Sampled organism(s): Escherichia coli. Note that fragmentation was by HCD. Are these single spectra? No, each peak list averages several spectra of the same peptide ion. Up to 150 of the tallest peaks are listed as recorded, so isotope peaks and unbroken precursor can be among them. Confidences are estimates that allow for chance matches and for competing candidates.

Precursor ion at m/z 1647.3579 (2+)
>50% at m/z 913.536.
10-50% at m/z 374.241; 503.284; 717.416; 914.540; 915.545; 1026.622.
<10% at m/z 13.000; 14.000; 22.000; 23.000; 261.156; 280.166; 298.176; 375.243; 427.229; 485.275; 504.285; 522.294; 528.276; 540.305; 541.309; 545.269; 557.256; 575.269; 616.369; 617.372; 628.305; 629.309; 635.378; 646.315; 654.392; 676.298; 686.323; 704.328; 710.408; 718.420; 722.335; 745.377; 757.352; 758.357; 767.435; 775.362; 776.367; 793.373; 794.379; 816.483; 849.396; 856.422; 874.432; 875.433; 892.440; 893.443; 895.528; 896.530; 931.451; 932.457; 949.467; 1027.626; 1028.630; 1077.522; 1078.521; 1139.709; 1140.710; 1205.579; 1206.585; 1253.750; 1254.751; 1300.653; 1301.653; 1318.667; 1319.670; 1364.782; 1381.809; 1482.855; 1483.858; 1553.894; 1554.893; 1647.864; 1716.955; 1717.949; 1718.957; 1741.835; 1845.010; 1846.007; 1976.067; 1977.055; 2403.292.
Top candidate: VAFTGSTEVGQQIMQYATQNIIPVTLELGGK
Match probability: 0.99
Modifications: none; Chemical formula: C146H237N37O47S; Bonds covered: 21 of 30; From protein: Aldehyde dehydrogenase B (aldB, P37685); Residues: 242-272; Species: Escherichia coli
Ions assigned: 261.156 is y3, 280.166 is PVT-H2O internal, 298.176 is PVT internal, 374.241 is y4, 375.243 is y4 isotope, 427.229 is GQQI internal, 485.275 is y5-H2O, 503.284 is y5, 504.285 is y5 isotope, 540.305 is PVTLE internal, 541.309 is PVTLE internal isotope, 545.269 is b6-H2O, 616.369 is y6, 617.372 is y6 isotope, 646.315 is b7-H2O, 717.416 is y7, 718.420 is y7 isotope, 775.362 is b8-H2O, 776.367 is b8-H2O isotope, 793.373 is b8, 794.379 is b8 isotope, 816.483 is y8, 874.432 is b9-H2O, 875.433 is b9-H2O isotope, 892.440 is b9, 893.443 is b9 isotope, 895.528 is y9-H2O, 896.530 is y9-H2O isotope, 913.536 is y9, 914.540 is y9 isotope, 915.545 is y9 2nd isotope, 931.451 is b10-H2O, 932.457 is b10-H2O isotope, 949.467 is b10, 1026.622 is y10, 1027.626 is y10 isotope, 1028.630 is y10 2nd isotope, 1077.522 is b11, 1078.521 is b11 isotope, 1139.709 is y11, 1140.710 is y11 isotope, 1205.579 is b12, 1206.585 is b12 isotope, 1253.750 is y12, 1254.751 is y12 isotope, 1300.653 is b13-H2O, 1301.653 is b13-H2O isotope, 1318.667 is b13, 1319.670 is b13 isotope, 1364.782 is y13-NH3, 1381.809 is y13, 1482.855 is y14, 1483.858 is y14 isotope, 1553.894 is y15, 1554.893 is y15 isotope, 1716.955 is y16, 1717.949 is y16 isotope, 1718.957 is y16 2nd isotope, 1845.010 is y17, 1846.007 is y17 isotope, 1976.067 is y18, 1977.055 is y18 isotope